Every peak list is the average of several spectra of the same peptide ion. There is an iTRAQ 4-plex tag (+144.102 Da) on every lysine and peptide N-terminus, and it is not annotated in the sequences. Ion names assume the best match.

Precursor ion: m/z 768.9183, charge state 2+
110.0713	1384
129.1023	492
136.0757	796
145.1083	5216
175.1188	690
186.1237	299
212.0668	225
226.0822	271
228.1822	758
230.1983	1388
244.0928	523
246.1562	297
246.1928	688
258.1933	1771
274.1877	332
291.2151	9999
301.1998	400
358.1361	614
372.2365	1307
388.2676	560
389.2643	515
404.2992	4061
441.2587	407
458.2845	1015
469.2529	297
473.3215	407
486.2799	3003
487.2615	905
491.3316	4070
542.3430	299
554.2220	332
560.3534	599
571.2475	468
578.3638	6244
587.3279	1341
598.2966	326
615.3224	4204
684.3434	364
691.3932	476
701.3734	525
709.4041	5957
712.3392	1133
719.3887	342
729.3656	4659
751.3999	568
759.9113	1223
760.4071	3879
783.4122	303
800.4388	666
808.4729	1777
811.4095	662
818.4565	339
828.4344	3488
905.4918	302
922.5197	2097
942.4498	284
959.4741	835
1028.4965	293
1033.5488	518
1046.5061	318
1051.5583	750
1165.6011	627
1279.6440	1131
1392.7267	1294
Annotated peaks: 145.1083 [tag ion] | 226.0822 [NE-H2O internal] | 230.1983 [a(1)] | 244.0928 [NE internal] | 258.1933 [b(1)] | 274.1877 [y(1)-NH3] | 291.2151 [y(1)] | 358.1361 [NNE internal] | 372.2365 [b(2)] | 404.2992 [y(2)] | 458.2845 [a(3)] | 469.2529 [b(3)-NH3] | 473.3215 [y(3)-H2O] | 486.2799 [b(3)] | 491.3316 [y(3)] | 560.3534 [y(4)-H2O] | 578.3638 [y(4)] | 587.3279 [a(4)] | 598.2966 [b(4)-NH3] | 615.3224 [b(4)] | 691.3932 [y(5)-H2O] | 701.3734 [a(5)] | 709.4041 [y(5)] | 712.3392 [b(5)-NH3] | 729.3656 [b(5)] | 759.9113 [precursor-H2O(2+)] | 760.4071 [precursor-NH3(2+)] | 800.4388 [a(6)] | 808.4729 [y(6)] | 811.4095 [b(6)-NH3] | 828.4344 [b(6)] | 905.4918 [y(7)-NH3] | 922.5197 [y(7)] | 942.4498 [b(7)-NH3] | 959.4741 [b(7)] | 1028.4965 [b(8)-H2O] | 1033.5488 [y(8)-H2O] | 1046.5061 [b(8)] | 1051.5583 [y(8)] | 1165.6011 [y(9)] | 1279.6440 [y(10)]
Matches:
  LNNENVMSSLK [0.99]
Chemical formula: C59[13C]6H113N17[15N]2O21S
Backbone bonds with an ion: 10 of 10
Order taken from the database: none

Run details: The sample derives from Plasmodium falciparum. Precursor fragmentation: HCD.